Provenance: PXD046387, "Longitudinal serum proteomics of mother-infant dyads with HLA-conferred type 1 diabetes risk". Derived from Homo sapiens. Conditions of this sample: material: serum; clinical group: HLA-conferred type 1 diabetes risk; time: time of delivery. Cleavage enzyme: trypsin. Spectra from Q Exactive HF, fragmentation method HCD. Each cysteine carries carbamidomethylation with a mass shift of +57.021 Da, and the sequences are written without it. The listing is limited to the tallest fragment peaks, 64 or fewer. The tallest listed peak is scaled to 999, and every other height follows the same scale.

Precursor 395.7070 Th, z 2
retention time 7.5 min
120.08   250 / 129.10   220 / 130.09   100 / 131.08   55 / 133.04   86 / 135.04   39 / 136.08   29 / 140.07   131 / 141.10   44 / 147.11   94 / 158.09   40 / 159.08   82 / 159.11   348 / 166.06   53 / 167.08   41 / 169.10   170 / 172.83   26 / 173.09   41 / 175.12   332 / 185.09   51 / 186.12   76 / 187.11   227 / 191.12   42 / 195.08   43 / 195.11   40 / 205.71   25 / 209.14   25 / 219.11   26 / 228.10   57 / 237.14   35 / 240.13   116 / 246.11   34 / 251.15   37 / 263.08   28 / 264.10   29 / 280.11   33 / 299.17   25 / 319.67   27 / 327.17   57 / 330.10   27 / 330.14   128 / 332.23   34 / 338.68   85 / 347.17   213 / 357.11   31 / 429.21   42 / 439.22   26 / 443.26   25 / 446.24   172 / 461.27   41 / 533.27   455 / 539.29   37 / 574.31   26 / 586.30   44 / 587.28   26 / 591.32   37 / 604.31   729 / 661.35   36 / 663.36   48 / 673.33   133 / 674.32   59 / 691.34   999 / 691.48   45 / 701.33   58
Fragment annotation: 175.12 -> y1, 347.17 -> y3, 446.24 -> y4, 533.27 -> y5, 604.31 -> y6, 691.34 -> y7, 187.11 -> b2, 158.09 -> y1-NH3, 330.14 -> y3-NH3, 429.21 -> y4-NH3, 586.30 -> y6-H2O, 587.28 -> y6-NH3, 673.33 -> y7-H2O, 169.10 -> b2-H2O, 240.13 -> b3-H2O, 327.17 -> b4-H2O, 159.11 -> a2, 131.08 -> internal SA-CO, 159.08 -> internal SA, 228.10 -> internal SAS-H2O, 246.11 -> internal SAS
Sequence: VSASVGDR
Conf.: confident, 99%
Modified residues: none
Elemental formula: C31H55N11O13
Cleavages seen: 6 of 7
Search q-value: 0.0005
Neutral mass: 789.399 Da
Order taken from the database: G6-D7